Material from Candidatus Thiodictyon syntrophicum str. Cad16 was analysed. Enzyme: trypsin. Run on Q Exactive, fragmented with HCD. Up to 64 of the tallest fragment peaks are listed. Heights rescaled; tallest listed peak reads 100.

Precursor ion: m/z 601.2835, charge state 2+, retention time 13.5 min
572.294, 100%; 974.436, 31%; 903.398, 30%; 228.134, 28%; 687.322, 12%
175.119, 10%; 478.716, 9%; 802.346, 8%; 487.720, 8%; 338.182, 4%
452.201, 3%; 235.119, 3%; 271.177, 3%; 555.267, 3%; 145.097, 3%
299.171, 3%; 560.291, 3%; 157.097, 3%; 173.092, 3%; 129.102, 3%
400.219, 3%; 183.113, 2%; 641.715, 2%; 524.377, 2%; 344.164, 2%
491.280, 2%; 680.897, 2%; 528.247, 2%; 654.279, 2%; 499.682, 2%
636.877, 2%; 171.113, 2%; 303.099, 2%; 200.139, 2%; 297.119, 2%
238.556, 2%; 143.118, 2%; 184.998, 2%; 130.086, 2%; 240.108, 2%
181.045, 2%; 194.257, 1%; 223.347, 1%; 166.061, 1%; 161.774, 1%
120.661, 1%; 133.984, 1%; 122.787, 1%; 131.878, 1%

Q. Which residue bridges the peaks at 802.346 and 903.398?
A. The spacing comes out at 101.052. That corresponds to threonine (T), residue mass 101.048.

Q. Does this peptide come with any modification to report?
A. Negative.

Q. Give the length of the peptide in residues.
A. 11 residues in total.

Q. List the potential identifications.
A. {"AGVATDDPHYR": "firm"}

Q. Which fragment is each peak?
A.
175.12	y1
338.18	y2
572.29	y4
687.32	y5
344.16	y5++
802.35	y6
903.40	y7
452.20	y7++
974.44	y8
487.72	y8++
228.13	b3
299.17	b4
400.22	b5
555.27	y4-NH3
478.72	y8-H2O++
528.25	y9-H2O++
200.14	a3
271.18	a4
129.10	internal GV-CO
143.12	internal VA-CO
145.10	internal AT-CO
157.10	internal GV
171.11	internal VA
173.09	internal AT
235.12	internal PH

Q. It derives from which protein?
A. Glycosyl hydrolase family 57 (THSYN_28260, A0A2K8UFX4), residues 430 to 440.

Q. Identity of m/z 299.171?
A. m/z 299.171 corresponds to b4, i.e. the first 4 residues (AGVA), charge 1+.